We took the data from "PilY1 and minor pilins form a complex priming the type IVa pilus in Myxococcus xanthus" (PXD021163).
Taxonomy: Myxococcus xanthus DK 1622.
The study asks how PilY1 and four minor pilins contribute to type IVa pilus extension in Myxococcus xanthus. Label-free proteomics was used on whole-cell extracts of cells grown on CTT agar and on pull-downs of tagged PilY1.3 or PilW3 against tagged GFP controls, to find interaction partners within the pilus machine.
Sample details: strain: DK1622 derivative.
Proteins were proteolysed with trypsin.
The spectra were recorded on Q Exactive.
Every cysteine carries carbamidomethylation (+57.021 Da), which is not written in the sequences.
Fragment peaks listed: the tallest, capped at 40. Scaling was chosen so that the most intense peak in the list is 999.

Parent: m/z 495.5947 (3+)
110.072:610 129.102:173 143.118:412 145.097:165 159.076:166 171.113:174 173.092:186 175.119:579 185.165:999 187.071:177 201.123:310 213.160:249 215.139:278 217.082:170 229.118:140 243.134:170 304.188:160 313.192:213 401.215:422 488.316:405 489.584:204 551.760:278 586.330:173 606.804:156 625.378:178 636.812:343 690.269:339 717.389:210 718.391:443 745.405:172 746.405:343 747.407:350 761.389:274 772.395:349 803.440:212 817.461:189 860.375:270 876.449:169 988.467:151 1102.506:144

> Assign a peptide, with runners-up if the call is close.
LVGINSEGEGKPER
Reliability: confident, 99%
Alternative assignments: n/a

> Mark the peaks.
175.12 (y1), 185.17 (a2), 213.16 (b2), 401.22 (y3), 551.76 (y10^2), 586.33 (y5), 636.81 (y12^2), 772.40 (y7), 988.47 (y9), 1102.51 (y10)